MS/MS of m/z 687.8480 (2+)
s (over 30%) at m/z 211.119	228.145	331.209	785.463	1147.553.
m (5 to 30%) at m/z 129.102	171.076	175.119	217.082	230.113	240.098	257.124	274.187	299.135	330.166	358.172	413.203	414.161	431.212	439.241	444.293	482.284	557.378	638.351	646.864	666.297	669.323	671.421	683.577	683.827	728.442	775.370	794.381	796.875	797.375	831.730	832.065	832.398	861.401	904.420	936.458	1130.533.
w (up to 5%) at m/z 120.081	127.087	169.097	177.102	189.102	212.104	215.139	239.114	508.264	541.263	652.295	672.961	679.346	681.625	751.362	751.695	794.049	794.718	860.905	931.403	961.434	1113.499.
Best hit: ARPNC[Trioxidation]GGNLLGVR
Assignment confidence: 0.90
Modifications: trioxidation on C5; Chemical formula: C54H95N21O19S; Mass error: -1.4 ppm; Explained intensity: 58%; Bond coverage: 10 of 12; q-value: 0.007; From protein: Aggrecan core protein (ACAN, P16112); Protein positions: 314-326; Species: Homo sapiens; Observed mass: 1373.681 Da; Stretches of unproven order: A1-R2, P3-N4
Fragment ions:
mz,ion
175.12,y1
274.19,y2
331.21,y3
444.29,y4
557.38,y5
671.42,y6
728.44,y7
785.46,y8
936.46,y9
1147.55,y11
228.15,b2
439.24,b4
931.40,b9
1130.53,y11-17
211.12,b2-17
212.10,PN internal

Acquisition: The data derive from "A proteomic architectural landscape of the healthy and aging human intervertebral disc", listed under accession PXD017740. Sample organism: Homo sapiens. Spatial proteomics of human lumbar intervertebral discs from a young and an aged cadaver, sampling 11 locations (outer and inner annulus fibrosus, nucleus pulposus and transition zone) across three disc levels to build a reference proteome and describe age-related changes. Experimental condition: material: intervertebral disc; extract: 4M guanidine hydrochloride extract, tryptic peptides; fraction: high pH reversed-phase fraction 2. The digest was prepared with trypsin. The fragmentation method was HCD, and the measurements were made on Orbitrap Fusion Lumos.